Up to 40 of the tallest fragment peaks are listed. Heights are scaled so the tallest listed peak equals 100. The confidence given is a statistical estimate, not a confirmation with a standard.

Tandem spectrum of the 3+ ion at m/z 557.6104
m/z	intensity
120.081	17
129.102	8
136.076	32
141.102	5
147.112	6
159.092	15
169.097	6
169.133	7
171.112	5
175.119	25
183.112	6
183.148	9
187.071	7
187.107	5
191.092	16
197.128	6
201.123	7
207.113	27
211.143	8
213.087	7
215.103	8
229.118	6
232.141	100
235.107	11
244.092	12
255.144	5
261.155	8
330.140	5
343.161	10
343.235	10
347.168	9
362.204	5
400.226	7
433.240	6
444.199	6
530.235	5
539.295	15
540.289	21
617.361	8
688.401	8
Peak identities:
y1 +K 147.11
y2 +N 261.16
y3 +T 362.20
y4 +A 433.24
y6 +AL 617.36
y7 +A 688.40
b2 +SF 235.11
y1-H2O 129.10
a2 207.11
F immonium 120.08
Y immonium 136.08
W immonium 159.09
Rank 1: SFVDAWNYAALATNK
ID confidence: 0.99
Lower-ranked matches: none found
Molecular formula: C77H111N19O23 | Calculated monoisotopic mass: 1669.8100 Da | Share of listed intensity explained: 31% | Bonds covered: 7 of 14 | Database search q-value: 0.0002 | Protein: Oligopeptide-binding protein OppA (oppA2, A0ABY3YZP0) | Organism: Streptomyces rimosus | Neutral mass: 1669.809 Da

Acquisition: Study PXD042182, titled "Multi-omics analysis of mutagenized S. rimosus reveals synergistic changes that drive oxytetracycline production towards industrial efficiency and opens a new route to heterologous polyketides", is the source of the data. The biological material was derived from Streptomyces rimosus subsp. rimosus. Sample details: material: cells. The digestion used trypsin. The measurements were made on Q Exactive HF. Charge deconvolution was applied to those fragments whose charge was readable.